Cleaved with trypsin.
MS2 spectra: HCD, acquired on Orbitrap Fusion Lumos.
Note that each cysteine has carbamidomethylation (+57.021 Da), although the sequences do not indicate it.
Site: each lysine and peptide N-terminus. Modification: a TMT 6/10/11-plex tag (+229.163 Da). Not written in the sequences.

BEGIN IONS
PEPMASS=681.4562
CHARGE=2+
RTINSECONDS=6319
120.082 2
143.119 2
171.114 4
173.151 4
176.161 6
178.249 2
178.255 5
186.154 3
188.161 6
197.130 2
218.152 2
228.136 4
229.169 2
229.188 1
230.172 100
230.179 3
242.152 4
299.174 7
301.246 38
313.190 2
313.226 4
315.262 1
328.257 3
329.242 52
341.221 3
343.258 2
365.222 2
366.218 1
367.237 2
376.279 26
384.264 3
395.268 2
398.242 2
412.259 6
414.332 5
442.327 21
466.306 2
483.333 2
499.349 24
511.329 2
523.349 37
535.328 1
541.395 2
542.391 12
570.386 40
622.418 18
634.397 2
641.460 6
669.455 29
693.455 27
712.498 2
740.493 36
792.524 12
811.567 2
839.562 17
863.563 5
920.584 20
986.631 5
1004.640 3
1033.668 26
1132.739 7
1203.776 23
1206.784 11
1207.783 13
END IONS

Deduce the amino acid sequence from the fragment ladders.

The precursor has m/z 681.4562 and charge 2+, which gives a neutral mass of 1360.898 Da.

y ladder, starting at 19.018 for water plus a proton, read from the C-terminus:
y1 376.279: +357.261 = K(+229.16)
y2 523.349: +147.070 = F
y3 622.418: +99.069 = V
y4 693.455: +71.037 = A
y5 792.524: +99.069 = V
y6 863.563: +71.039 = A
y7 920.584: +57.021 = G
y8 1033.668: +113.084 = L/I
Step from the final y ion to the whole peptide (MH+): 328.24 = V with the terminal +229.16

b ions in order from the N-terminus, measured from a proton (1.007):
b1 329.242: +328.235 = V with the terminal +229.16
b2 442.327: +113.085 = L/I
b3 499.349: +57.022 = G
b4 570.386: +71.037 = A
b5 669.455: +99.069 = V
b6 740.493: +71.038 = A
b7 839.562: +99.069 = V
b8 986.631: +147.069 = F
Last b ion to MH+ minus water: 357.26 = K(+229.16)

Sequence matched: VLGAVAVFK (theoretical mass 1360.885 Da). The ladders do not distinguish L from I.

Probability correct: 0.99
Peak identities:
* 230.172 = whole tag
* 329.242 = b1
* 570.386 = b4
* 301.246 = a1
* 523.349 = y2
* 740.493 = b6
* 669.455 = b5
* 693.455 = y4
* 376.279 = y1
* 1033.668 = y8
* 499.349 = b3
* 442.327 = b2
* 920.584 = y7
* 622.418 = y3
* 839.562 = b7
* 542.391 = a4
* 792.524 = y5
* 299.174 = int. GAVA
* 641.460 = a5
* 986.631 = b8
* 414.332 = a2
* 863.563 = y6
* 171.114 = int. LG
* 242.152 = int. LGA
* 228.136 = int. GAV
* 341.221 = int. LGAV
* 811.567 = a7
* 712.498 = a6
* 120.082 = immonium F
* 143.119 = int. LG-CO